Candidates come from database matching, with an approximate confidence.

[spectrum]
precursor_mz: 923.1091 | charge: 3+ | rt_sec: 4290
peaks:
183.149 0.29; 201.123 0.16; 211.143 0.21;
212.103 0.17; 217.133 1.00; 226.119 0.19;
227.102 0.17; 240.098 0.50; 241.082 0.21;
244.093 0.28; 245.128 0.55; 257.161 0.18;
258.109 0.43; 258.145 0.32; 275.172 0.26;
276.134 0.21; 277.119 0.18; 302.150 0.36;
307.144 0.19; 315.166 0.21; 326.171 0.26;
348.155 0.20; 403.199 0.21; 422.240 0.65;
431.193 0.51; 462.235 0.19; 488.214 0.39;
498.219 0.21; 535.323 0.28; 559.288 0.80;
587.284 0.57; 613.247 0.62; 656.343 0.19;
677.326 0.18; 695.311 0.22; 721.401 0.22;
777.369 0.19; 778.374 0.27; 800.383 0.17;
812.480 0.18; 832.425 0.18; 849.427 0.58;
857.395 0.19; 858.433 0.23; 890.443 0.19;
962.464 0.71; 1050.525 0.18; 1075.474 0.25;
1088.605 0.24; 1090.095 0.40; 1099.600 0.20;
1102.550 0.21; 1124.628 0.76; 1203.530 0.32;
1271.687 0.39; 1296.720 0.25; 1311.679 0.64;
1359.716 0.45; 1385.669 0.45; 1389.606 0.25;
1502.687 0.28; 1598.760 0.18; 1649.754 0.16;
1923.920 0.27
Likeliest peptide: EQPFGEGVPLDGDDPDHIQWIFQK 0.90
Modified residues: none | Molecular formula: C126H179N31O40 | Error: +4.7 ppm | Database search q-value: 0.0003 | Observed mass: 2766.305 Da | Order not fixed by the main ion series: E1-Q2, P3-V8, P9-L10, G12-D14, P15-D16, H17-Q19, Q23-K24
Marked peaks: 240.098 is b2-H2O | 241.082 is b2-NH3 | 244.093 is internal GEG | 257.161 is y2-H2O | 258.109 is b2 | 258.145 is y2-NH3 | 275.172 is y2 | 302.150 is internal PFG | 326.171 is internal PLD | 422.240 is y3 | 431.193 is internal PFGE | 488.214 is internal PFGEG | 498.219 is internal PLDGD | 535.323 is y4 | 587.284 is internal PFGEGV | 613.247 is internal PLDGDD | 656.343 is y10++ | 721.401 is y5 | 777.369 is internal PDHIQW | 832.425 is y6-NH3 | 857.395 is y14++ | 962.464 is y16++ | 1099.600 is y8 | 1311.679 is y10 | 1598.760 is y13 | 1923.920 is y16

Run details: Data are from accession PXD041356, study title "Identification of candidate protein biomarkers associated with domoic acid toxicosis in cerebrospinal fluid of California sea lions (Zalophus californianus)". Taxon: Zalophus californianus. The sample: material: cerebrospinal fluid; setting: stranded animals in rehabilitation, collected post-mortem. The protease here was trypsin. Which instrument? Orbitrap Fusion Lumos.